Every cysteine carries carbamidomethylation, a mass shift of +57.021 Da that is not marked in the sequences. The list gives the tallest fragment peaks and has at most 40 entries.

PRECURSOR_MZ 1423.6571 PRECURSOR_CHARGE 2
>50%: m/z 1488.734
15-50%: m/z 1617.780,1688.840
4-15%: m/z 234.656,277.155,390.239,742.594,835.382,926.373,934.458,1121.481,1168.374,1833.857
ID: YLLFCMENSAEPEQSLVCQCLVR - 0.90
PTMs: only the fixed ones; Calculated mass: 2845.2907 Da; Precursor mass error: +3.1 ppm; From protein: Beta-lactoglobulin (B5B0D4); Organism: Bos taurus
Fragment ions:
277.155 → b(2)+
390.239 → b(3)+
835.382 → y(6)+
934.458 → y(7)+
1488.734 → y(12)+
1617.780 → y(13)+
1688.840 → y(14)+

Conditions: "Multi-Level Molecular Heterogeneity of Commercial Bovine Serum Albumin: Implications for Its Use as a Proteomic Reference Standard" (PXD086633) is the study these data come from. Organism of origin: Bos taurus. Conditions of this sample: material: commercial serum albumin preparation; commercial source: Amersham/GE Healthcare; extract: reduced, carbamidomethylated, trypsin digest. Enzyme: trypsin. MS2 spectra: HCD, acquired on Q Exactive.